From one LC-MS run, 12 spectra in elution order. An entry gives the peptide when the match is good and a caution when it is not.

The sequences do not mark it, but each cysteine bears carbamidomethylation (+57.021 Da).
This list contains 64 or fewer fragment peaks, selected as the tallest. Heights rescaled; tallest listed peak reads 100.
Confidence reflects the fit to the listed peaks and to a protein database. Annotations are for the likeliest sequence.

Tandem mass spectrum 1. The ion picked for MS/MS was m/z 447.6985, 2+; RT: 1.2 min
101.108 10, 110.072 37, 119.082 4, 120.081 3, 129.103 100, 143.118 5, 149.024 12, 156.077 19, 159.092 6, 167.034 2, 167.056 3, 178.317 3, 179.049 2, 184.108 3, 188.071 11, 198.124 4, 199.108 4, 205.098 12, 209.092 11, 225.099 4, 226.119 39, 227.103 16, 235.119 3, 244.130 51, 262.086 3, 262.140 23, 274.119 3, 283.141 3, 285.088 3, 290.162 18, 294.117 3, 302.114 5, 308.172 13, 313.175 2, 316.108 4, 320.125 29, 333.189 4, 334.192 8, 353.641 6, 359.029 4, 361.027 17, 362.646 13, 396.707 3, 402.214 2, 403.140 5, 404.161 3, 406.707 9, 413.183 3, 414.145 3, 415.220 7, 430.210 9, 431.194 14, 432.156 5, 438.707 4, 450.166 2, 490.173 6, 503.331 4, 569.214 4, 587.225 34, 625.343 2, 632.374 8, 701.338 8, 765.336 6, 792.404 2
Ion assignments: nothing assigned
Candidates, best first: none found

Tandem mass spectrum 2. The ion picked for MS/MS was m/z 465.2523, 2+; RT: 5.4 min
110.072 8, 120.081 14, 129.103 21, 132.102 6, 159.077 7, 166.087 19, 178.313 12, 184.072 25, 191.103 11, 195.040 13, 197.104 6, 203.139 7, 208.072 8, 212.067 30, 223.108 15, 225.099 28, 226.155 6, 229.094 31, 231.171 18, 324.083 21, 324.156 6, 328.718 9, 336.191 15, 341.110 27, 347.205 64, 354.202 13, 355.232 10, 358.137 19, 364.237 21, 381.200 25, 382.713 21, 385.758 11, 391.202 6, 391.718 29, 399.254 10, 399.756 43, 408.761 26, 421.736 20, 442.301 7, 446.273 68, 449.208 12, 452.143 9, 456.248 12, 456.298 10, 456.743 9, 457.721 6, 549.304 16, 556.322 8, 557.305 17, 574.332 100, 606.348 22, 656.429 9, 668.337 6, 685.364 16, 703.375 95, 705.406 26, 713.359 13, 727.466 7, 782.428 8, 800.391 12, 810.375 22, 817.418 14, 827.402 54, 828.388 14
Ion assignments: Imm-H at 110.072, Imm-F at 120.081, y1 at 166.087, a2 at 197.104, y2 at 223.108, b2 at 225.099, y3 at 324.156, b6^2 at 354.202, b3 at 381.200, b7^2 at 382.713, y7^2 at 421.736, precursor-H2O^2 at 456.248, precursor-NH3^2 at 456.743, y5 at 549.304, b5 at 606.348, y6 at 705.406
Candidates, best first: {"SHRPKTGF": 0.95}
Modifications: none
Formula: C41H64N14O11
Precursor mass error: +2.3 ppm
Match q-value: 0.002
Protein: Thrombospondin-1 (THBS1, P07996)

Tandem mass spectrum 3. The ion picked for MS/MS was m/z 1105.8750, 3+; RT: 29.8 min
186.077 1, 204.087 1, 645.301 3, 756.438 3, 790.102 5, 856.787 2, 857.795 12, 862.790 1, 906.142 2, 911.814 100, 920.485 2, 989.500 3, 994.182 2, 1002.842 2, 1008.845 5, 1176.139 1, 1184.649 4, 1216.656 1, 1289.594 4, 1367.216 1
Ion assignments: nothing assigned
Candidates, best first: none found

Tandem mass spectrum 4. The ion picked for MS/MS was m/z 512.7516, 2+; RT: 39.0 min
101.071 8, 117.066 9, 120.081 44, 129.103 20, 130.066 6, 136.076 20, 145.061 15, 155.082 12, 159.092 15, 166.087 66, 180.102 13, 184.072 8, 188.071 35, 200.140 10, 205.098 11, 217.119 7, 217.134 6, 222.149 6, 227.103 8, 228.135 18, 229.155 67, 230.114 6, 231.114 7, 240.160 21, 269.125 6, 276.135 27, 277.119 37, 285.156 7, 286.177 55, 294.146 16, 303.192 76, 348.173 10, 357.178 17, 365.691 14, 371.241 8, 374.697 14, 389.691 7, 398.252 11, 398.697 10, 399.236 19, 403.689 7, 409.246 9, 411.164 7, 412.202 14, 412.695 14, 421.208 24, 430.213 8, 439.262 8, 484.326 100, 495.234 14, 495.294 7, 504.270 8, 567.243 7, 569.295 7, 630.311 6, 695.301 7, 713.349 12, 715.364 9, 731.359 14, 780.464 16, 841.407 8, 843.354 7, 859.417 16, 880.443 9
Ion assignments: nothing assigned
Candidates, best first: not identified

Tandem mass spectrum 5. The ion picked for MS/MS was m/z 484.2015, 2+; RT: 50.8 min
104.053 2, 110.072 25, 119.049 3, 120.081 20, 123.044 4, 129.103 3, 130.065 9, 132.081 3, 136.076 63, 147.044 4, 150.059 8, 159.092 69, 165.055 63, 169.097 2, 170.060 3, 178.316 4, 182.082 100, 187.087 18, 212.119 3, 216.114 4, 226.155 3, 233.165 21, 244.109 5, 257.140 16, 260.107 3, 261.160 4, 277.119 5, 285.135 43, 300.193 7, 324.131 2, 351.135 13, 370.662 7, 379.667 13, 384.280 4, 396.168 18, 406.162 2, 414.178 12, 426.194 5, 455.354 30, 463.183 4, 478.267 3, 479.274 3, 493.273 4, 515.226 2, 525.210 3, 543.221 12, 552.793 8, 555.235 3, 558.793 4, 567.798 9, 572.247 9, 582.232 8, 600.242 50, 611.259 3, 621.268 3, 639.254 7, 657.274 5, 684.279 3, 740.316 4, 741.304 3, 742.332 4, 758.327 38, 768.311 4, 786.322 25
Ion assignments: Imm-H at 110.072, Imm-F at 120.081, Imm-Y at 136.076, Imm-W at 159.092, y1 at 182.082, internal-GW-CO at 216.114, internal-GW at 244.109, a2 at 257.140, internal-FE at 277.119, b2 at 285.135, b3-H2O at 396.168, internal-FEE at 406.162, b3 at 414.178, internal-FEEG at 463.183, a4 at 515.226, b4-H2O at 525.210, b4 at 543.221, a5 at 572.247, b5-H2O at 582.232, b5 at 600.242, a6 at 758.327, b6-H2O at 768.311, b6 at 786.322
Candidates, best first: {"HFEEGWY": 0.85}
Modifications: none
Formula: C47H54N10O13
Precursor mass error: +1.3 ppm
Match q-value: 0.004
Protein: Phosphatidylcholine-sterol acyltransferase (LCAT, P04180)

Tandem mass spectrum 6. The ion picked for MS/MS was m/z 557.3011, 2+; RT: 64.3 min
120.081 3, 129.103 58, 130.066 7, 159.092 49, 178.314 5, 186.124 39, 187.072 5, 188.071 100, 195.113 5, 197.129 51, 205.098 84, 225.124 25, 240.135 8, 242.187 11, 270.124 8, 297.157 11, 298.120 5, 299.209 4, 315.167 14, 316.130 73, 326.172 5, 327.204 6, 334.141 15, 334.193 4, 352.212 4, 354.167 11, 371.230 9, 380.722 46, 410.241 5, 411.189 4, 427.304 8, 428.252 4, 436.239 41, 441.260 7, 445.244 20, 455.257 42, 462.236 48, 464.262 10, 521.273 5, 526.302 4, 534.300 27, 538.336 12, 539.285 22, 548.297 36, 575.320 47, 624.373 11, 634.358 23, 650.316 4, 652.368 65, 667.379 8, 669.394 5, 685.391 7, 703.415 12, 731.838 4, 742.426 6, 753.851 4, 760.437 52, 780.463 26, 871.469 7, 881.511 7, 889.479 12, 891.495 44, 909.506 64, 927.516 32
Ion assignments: nothing assigned
Candidates, best first: none found

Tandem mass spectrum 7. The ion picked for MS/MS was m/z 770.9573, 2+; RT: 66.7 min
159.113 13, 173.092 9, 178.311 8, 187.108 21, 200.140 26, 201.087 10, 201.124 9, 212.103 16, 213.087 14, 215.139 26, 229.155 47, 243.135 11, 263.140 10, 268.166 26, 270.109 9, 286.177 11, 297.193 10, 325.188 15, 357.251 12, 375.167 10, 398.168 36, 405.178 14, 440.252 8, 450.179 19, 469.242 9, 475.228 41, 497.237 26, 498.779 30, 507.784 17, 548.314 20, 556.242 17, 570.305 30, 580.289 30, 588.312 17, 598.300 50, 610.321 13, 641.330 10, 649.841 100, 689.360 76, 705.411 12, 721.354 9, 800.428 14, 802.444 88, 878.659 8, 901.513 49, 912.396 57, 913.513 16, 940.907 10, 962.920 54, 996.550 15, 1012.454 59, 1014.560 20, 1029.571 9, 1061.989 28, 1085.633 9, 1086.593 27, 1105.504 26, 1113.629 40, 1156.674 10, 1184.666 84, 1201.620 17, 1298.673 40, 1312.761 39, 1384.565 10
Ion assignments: y2 at 229.155, internal-AIT-H2O at 268.166, internal-AIT at 286.177, internal-AKP at 297.193, y3 at 357.251, b10-H2O^2 at 498.779, b10^2 at 507.784, b11-H2O^2 at 548.314, b14^2 at 705.411, b8 at 800.428, b9 at 913.513, b10-H2O at 996.550, b10 at 1014.560, a11 at 1085.633, b11 at 1113.629, a12 at 1156.674, b12 at 1184.666, b13 at 1312.761
Candidates, best first: {"RIDSVTGAITVAKPL": 0.99}
Modifications: none
Formula: C68H121N19O21
Precursor mass error: +1.0 ppm
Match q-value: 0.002
Protein: Protocadherin Fat 4 (FAT4, Q6V0I7)

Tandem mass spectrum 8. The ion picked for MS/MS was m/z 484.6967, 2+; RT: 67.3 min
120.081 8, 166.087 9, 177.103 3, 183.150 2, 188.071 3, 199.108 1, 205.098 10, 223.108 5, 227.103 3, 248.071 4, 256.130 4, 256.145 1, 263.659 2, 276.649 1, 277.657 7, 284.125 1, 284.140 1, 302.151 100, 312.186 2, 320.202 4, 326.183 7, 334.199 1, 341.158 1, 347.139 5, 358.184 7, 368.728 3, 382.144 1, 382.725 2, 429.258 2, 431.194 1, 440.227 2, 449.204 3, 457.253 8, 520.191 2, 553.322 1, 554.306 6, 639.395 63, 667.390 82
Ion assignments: nothing assigned
Candidates, best first: no reliable match

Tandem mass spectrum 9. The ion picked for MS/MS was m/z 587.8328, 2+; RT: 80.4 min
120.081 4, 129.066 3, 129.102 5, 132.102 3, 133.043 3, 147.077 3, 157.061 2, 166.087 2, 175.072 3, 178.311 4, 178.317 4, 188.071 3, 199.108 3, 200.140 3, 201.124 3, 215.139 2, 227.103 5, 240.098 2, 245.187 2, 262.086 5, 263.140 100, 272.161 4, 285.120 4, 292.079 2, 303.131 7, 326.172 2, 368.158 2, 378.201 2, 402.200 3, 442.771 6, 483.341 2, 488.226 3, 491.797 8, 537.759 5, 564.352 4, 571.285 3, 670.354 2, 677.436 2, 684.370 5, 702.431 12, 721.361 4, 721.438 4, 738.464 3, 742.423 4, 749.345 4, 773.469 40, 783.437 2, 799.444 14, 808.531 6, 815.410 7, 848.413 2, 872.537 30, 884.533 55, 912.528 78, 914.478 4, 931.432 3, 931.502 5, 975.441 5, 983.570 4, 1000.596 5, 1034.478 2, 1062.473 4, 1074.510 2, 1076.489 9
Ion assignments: Imm-F at 120.081, a2 at 147.077, b2-H2O at 157.061, y1 at 166.087, b2 at 175.072, y2 at 263.140, b3-H2O at 285.120, b3 at 303.131, b4 at 402.200, y6 at 702.431, b7 at 742.423, y7 at 773.469, b8 at 799.444, y8 at 872.537, a9 at 884.533, b9 at 912.528, y9-NH3 at 983.570, y9 at 1000.596
Candidates, best first: {"SSQVAIRGIPF": 0.99}
Modifications: none
Formula: C53H87N15O15
Precursor mass error: +0.4 ppm
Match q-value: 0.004
Protein: Low-density lipoprotein receptor-related protein 2 (LRP2, P98164)

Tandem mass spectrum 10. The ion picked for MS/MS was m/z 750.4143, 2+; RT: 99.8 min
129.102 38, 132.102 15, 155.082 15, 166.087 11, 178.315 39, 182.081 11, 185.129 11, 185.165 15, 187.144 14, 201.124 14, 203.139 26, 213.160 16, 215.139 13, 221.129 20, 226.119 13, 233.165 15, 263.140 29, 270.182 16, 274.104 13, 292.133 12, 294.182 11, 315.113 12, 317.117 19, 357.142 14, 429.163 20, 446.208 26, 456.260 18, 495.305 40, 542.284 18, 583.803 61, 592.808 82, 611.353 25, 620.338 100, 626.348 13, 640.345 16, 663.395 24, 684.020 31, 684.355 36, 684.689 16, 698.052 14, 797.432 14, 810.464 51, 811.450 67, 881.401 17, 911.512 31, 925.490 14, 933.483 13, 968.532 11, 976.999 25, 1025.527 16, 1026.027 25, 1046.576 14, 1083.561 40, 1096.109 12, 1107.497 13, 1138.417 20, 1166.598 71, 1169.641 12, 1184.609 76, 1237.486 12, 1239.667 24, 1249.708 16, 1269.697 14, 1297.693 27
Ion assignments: y1 at 132.102, y2-H2O at 185.129, y2 at 203.139, internal-GPA at 226.119, internal-TGD at 274.104, b9^2 at 456.260, b5 at 495.305, b11^2 at 542.284, b12-H2O^2 at 583.803, b12^2 at 592.808, b13-H2O^2 at 640.345, b7 at 663.395, b8 at 810.464, b9 at 911.512, b10 at 968.532, b11 at 1083.561, b12-H2O at 1166.598, b12 at 1184.609, a13 at 1269.697, b13 at 1297.693
Candidates, best first: {"RIGPAPAFTGDTIAL": 0.99}
Modifications: none
Formula: C68H110N18O20
Precursor mass error: -0.2 ppm
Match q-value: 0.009
Protein: Fibulin-2 (FBLN2, P98095)

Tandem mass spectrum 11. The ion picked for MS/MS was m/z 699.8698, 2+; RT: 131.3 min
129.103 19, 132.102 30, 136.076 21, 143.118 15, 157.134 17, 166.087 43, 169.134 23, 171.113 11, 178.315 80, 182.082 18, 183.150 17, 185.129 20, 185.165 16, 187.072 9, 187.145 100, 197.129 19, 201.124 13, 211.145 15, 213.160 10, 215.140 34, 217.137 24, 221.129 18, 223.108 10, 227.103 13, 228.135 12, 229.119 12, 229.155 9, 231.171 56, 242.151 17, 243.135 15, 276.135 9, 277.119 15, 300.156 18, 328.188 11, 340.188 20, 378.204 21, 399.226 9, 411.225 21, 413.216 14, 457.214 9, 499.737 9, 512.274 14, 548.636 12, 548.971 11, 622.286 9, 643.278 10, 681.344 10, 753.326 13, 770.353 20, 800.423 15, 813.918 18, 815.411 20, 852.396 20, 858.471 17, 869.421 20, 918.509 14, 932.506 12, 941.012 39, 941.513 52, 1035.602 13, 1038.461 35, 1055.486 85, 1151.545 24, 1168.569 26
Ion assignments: y1 at 132.102, a2 at 157.134, b2 at 185.129, y2-H2O at 213.160, y2 at 231.171, internal-EGL at 300.156, internal-VEGL at 399.226, b4 at 413.216, internal-PEMV at 457.214, b6-NH3 at 622.286, internal-PEMVEG at 643.278, b7-NH3 at 753.326, b7 at 770.353, b8-NH3 at 852.396, b8 at 869.421, b10-NH3 at 1038.461, b10 at 1055.486, b11-NH3 at 1151.545, b11 at 1168.569
Candidates, best first: {"ALNNPEMVEGLVL": 0.99}
Modifications: none
Formula: C61H103N15O20S
Precursor mass error: +1.9 ppm
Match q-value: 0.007
Protein: Protein NDRG1 (NDRG1, Q92597)

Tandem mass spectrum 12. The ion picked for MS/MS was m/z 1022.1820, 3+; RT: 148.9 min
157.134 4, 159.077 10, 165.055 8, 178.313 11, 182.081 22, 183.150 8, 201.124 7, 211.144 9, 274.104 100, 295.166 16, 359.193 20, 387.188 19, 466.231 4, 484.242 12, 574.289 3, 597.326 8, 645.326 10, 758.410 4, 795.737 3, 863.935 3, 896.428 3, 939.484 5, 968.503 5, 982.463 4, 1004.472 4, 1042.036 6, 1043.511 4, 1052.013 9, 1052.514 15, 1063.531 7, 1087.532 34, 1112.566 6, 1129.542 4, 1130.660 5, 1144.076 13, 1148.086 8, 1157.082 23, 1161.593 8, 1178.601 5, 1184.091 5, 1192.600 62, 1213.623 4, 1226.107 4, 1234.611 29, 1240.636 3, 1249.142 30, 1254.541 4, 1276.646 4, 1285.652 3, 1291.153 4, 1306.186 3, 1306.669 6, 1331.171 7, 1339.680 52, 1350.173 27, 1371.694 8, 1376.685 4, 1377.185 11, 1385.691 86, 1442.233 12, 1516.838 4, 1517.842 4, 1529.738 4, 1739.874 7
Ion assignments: b2 at 159.077, y1 at 182.081, internal-LP-CO at 183.150, internal-LP at 211.144, b3 at 274.104, y2 at 295.166, a4 at 359.193, b4 at 387.188, b5-H2O at 466.231, b5 at 484.242, internal-PVFTE at 574.289, b6 at 597.326, internal-PVFTEA at 645.326, y8 at 939.484, b19^2 at 1063.531, y19^2 at 1129.542, b21^2 at 1161.593, y21^2 at 1234.611, b23-H2O^2 at 1276.646, b23^2 at 1285.652, y22^2 at 1291.153, y23-NH3^2 at 1331.171, y23^2 at 1339.680, b24^2 at 1350.173, b25-H2O^2 at 1376.685, b25-NH3^2 at 1377.185, b25^2 at 1385.691, b26^2 at 1442.233, b14 at 1516.838, b14 13C at 1517.842
Candidates, best first: {"SADLPLPLPIRVEDENDNHPVFTEAIY": 0.99}
Modifications: none
Formula: C138H210N34O45
Precursor mass error: +1.7 ppm
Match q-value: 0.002
Protein: Desmocollin-3 (DSC3, Q14574)

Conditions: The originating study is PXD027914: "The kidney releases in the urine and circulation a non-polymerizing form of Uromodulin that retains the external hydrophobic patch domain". Biological source: Homo sapiens. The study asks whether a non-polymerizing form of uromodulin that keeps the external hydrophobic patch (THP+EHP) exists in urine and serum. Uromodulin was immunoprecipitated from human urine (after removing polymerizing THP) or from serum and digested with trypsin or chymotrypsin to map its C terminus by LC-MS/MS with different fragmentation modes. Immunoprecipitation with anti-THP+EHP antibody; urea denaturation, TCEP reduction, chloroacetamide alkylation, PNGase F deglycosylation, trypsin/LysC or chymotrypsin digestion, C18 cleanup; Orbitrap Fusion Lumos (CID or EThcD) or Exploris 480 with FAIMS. Recorded for this sample: method: Orbitrap Fusion Lumos, chymotrypsin digest, EThcD. Digested with chymotrypsin. Fragmentation type: HCD.